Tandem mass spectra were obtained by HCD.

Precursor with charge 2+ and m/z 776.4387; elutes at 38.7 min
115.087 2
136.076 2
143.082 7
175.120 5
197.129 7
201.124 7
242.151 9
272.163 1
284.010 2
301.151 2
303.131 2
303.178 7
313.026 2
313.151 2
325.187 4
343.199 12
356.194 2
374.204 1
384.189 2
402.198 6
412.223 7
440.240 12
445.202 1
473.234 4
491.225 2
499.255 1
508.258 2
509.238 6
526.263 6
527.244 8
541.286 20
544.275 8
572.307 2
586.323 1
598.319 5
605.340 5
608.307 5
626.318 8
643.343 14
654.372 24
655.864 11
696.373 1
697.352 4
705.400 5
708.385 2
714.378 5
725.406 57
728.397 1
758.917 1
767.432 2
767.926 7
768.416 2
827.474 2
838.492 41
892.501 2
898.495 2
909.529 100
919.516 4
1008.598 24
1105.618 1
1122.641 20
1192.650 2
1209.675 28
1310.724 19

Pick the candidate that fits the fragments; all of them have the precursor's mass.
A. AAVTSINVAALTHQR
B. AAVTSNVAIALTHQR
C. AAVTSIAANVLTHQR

AAVTSNVAIALTHQR (B).

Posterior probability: 0.99
Peak labels:
m/z 115.087: a2
m/z 143.082: b2
m/z 175.120: y1
m/z 201.124: internal VT
m/z 242.151: b3
m/z 272.163: internal AVT
m/z 301.151: internal SNV
m/z 303.131: internal TSN
m/z 303.178: y2
m/z 325.187: b4-18
m/z 343.199: b4
m/z 402.198: internal VTSN
m/z 412.223: b5-18
m/z 440.240: y3
m/z 526.263: b6-18
m/z 527.244: b6-17
m/z 541.286: y4
m/z 544.275: b6
m/z 605.340: y11(2+)
m/z 626.318: b7-17
m/z 643.343: b7
m/z 654.372: y5
m/z 655.864: y12(2+)
m/z 696.373: b8-18
m/z 697.352: b8-17
m/z 705.400: y13(2+)
m/z 708.385: y6-17
m/z 714.378: b8
m/z 725.406: y6
m/z 767.432: precursor-18(2+)
m/z 767.926: precursor-17(2+)
m/z 838.492: y7
m/z 892.501: y8-17
m/z 898.495: b10
m/z 909.529: y8
m/z 1008.598: y9
m/z 1105.618: y10-17
m/z 1122.641: y10
m/z 1192.650: y11-17
m/z 1209.675: y11
m/z 1310.724: y12